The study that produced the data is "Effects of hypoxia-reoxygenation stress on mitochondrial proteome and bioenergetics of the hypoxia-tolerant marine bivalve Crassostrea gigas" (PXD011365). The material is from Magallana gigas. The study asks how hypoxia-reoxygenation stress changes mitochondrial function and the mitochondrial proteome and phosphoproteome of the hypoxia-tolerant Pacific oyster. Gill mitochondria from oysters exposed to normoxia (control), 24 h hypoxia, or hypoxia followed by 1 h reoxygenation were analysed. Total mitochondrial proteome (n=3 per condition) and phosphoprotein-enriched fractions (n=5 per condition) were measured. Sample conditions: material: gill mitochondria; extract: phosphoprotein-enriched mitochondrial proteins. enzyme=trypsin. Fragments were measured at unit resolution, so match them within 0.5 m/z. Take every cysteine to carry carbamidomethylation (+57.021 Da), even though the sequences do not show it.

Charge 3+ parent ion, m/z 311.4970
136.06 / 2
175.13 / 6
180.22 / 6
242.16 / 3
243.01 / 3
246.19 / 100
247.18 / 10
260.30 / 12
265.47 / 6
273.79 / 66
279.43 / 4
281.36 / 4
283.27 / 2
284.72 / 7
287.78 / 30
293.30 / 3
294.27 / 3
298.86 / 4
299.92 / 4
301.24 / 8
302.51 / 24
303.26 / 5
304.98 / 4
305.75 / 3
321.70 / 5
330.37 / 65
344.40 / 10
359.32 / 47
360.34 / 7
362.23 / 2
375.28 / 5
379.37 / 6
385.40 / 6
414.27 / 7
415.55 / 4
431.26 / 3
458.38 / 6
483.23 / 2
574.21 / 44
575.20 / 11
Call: YHLCIAR (prob. 0.99)
Modifications: only the fixed ones | Theoretical neutral mass: 931.4698 Da | Precursor error: -0.7 ppm | Bonds covered: 6 of 6 | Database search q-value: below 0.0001 | Observed mass: 931.469 Da | Residues the ladder does not order: none
Ion assignments: 175.13 y1, 246.19 y2, 359.32 y3, 260.30 y4++, 385.40 y6++, 301.24 b2, 414.27 b3, 574.21 b4, 287.78 b4++, 344.40 b5++, 360.34 y3 M+1, 575.20 b4 M+1